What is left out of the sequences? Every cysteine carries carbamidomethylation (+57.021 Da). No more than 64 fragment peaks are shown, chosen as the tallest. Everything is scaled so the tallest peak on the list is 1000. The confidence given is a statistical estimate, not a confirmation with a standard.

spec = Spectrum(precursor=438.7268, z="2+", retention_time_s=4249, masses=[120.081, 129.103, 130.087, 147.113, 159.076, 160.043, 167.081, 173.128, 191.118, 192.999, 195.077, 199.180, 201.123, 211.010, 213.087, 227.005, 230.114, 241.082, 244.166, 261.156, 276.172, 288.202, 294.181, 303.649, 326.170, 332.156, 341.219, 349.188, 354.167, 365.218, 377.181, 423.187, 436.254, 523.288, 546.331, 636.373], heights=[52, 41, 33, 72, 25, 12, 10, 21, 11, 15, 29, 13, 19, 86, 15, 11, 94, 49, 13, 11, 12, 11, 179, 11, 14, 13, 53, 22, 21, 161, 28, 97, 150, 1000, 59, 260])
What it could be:
* [Gln->pyro-Glu]-QEISAAFK (almost certain, 99%)
Modifications: cyclisation to pyroglutamate on the N-terminus
Calculated monoisotopic mass: 875.4389 Da
Error: +0.2 ppm
Bonds covered: 6 of 7
Protein match: Annexin A5 (ANXA5, P08758)
Species: Homo sapiens
Precursor neutral mass: 875.439 Da
Stretches of unproven order: Q1-E2
Peaks accounted for:
523.288  y5
636.373  y6
294.181  y2
365.218  y3
436.254  y4
423.187  b4-H2O
230.114  int(SAA)
147.113  y1
120.081  imm. F
241.082  b2
129.103  y1-H2O
130.087  y1-NH3
377.181  int(SAAF)
159.076  int(SA)
354.167  b3
173.128  int(IS-CO)
201.123  int(IS)
213.087  a2
326.170  a3
276.172  y2-H2O

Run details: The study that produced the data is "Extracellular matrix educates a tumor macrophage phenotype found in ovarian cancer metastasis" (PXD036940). The biological material was derived from Homo sapiens. The study asks whether the tumor extracellular matrix directly educates tumor-associated macrophage phenotypes in ovarian cancer omental metastasis. Patient metastatic tissues were decellularized, and their ECM composition was profiled by ECM-focused proteomics; these profiles were grouped into ECM composition groups and related to disease score and immune cell counts. Monocytes were then cultured on the decellularized tissues. The sample: clinical group: ovarian cancer metastasis; extract: ECM enrichment, urea solubilization, trypsin digest. Digestion: trypsin. Mass spectrometer: Q Exactive.